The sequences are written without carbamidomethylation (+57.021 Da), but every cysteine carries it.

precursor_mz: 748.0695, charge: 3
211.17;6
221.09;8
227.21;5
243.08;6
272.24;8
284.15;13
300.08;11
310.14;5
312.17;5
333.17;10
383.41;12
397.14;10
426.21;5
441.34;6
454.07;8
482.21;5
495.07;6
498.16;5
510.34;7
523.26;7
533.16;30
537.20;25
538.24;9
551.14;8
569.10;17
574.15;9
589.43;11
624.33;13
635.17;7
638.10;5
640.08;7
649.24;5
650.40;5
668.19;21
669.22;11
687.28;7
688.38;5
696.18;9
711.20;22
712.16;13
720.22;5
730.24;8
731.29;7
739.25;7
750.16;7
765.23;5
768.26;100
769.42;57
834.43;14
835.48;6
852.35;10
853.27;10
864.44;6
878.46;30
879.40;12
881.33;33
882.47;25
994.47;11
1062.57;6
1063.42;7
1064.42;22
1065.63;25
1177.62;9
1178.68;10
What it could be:
1) AIPGEGIDVPIWLLGSSGFSAR: 0.90
Mods: none | Chemical formula: C103H160N26O30 | Theoretical neutral mass: 2241.1794 Da | Precursor mass error: +3.3 ppm | Bond coverage: 9 of 21 | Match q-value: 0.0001 | Protein match: Uncharacterized protein YvbT (yvbT, O32254) | Taxon: Bacillus subtilis
Peak assignments: 333.17 [y(3)]; 441.34 [y(9)²⁺]; 537.20 [y(5)]; 538.24 [y(5) iso1]; 624.33 [y(6)]; 696.18 [y(13)²⁺]; 711.20 [y(7)]; 712.16 [y(7) iso1]; 768.26 [y(8)]; 769.42 [y(8) iso1]; 834.43 [b(9)-H2O]; 835.48 [b(9)-H2O iso1]; 852.35 [b(9)]; 853.27 [b(17)²⁺]; 864.44 [y(9)-NH3]; 881.33 [y(9)]; 994.47 [y(10)]; 1062.57 [b(11)]

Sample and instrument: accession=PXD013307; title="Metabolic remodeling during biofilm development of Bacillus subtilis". Sample organism: Bacillus subtilis subsp. subtilis NCIB 3610 = ATCC 6051 = DSM 10. Recorded for this sample: strain: NCIB 3610; material: pellicle biofilm cells; time: 32 h. The protease used was trypsin. Fragmentation by HCD. Fragment masses are of low resolution, good to about 0.5 m/z.